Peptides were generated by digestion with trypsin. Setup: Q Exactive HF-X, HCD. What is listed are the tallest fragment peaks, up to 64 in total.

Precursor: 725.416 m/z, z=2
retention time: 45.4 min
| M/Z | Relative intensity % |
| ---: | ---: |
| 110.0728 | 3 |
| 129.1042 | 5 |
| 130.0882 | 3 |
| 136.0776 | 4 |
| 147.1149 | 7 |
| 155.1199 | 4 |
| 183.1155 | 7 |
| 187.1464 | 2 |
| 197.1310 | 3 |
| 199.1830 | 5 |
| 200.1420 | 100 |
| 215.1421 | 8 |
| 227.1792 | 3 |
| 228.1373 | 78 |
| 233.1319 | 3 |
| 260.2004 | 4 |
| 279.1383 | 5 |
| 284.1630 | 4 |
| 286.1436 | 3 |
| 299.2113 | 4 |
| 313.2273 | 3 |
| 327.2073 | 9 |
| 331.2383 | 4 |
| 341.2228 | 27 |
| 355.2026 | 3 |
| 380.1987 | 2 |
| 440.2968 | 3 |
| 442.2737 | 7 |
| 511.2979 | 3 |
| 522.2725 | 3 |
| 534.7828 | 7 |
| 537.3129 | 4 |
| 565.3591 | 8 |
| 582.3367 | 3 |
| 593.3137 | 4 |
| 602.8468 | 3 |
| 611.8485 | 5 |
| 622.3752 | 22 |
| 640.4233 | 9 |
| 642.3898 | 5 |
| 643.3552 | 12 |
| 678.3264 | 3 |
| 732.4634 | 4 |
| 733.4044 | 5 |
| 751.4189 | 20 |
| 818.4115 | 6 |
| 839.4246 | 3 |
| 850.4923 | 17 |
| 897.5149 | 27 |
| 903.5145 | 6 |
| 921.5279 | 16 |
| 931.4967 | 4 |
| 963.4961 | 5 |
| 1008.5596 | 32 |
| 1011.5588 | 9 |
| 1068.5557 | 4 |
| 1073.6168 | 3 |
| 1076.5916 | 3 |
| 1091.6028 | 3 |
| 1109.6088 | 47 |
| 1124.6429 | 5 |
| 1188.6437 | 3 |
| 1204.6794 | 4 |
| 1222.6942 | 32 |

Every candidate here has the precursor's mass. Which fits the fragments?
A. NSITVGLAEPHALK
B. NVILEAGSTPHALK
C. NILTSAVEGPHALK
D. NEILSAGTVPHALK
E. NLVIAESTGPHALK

It's C: NILTSAVEGPHALK.

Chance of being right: 99%
Annotated peaks:
m/z 110.07: imm(H)
m/z 129.10: y1-H2O
m/z 130.09: y1-NH3
m/z 147.11: y1
m/z 187.15: int LT-CO
m/z 197.13: int LT-H2O
m/z 199.18: int IL-CO
m/z 200.14: a2
m/z 215.14: int LT
m/z 227.18: int IL
m/z 228.14: b2
m/z 260.20: y2
m/z 286.14: int VEG
m/z 313.23: a3
m/z 331.24: y3
m/z 341.22: b3
m/z 442.27: b4
m/z 511.30: b5-H2O
m/z 565.36: y5
m/z 582.34: b6-H2O
m/z 602.85: y12-H2O++
m/z 611.85: y12++
m/z 622.38: y6
m/z 643.36: b13-H2O++
m/z 733.40: y7-H2O
m/z 751.42: y7
m/z 850.49: y8
m/z 903.51: y9-H2O
m/z 921.53: y9
m/z 1008.56: y10
m/z 1091.60: y11-H2O
m/z 1109.61: y11
m/z 1204.68: y12-H2O
m/z 1222.69: y12
Likely interfering peptide: AGVVLNPGTPVEAVK (2+, m/z 725.93): b4 327.21, y6 642.39, y9 897.51, y10 1011.56, y11 1124.64